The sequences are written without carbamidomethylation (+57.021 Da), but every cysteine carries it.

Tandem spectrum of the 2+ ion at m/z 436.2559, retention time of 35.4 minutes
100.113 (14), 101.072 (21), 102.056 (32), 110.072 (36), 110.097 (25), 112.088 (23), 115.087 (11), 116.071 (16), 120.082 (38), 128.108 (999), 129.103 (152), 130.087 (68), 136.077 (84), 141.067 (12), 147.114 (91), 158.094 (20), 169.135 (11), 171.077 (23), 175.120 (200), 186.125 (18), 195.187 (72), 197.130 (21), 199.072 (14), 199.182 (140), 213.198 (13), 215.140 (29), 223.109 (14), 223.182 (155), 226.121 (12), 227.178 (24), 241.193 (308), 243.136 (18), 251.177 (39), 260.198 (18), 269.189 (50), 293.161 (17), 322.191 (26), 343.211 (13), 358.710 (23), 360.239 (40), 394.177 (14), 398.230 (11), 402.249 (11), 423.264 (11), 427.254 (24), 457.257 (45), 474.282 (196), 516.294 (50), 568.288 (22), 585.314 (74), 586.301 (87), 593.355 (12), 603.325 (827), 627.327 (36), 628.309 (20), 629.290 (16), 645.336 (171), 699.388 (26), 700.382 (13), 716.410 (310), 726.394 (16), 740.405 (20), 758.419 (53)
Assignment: [Acetyl]-LIENGKR 0.85
Monoisotopic mass: 870.4923 Da | Precursor error: +5.7 ppm | Matched intensity: 69% | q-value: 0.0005 | Measured neutral mass: 870.497 Da
Fragment matches: [(102.056, "immonium E"), (112.088, "immonium R-NH3"), (128.108, "a1"), (158.094, "y1-NH3"), (175.120, "y1"), (186.125, "GK internal"), (215.140, "IE-CO internal"), (241.193, "a2"), (243.136, "IE internal"), (251.177, "b2-H2O"), (269.189, "b2"), (293.161, "y5-H2O^2+"), (343.211, "y3-NH3"), (358.710, "y6^2+"), (360.239, "y3"), (398.230, "b3"), (427.254, "prec-H2O^2+"), (457.257, "y4-NH3"), (474.282, "y4"), (585.314, "y5-H2O"), (586.301, "y5-NH3"), (603.325, "y5"), (699.388, "y6-NH3"), (716.410, "y6")]

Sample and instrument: The biological material was derived from Bombyx mori. Sample details: material: whole animal; time: egg, freshly laid (white); stage: egg. The peptides result from digestion with trypsin. Setup: Orbitrap Exploris 480, HCD.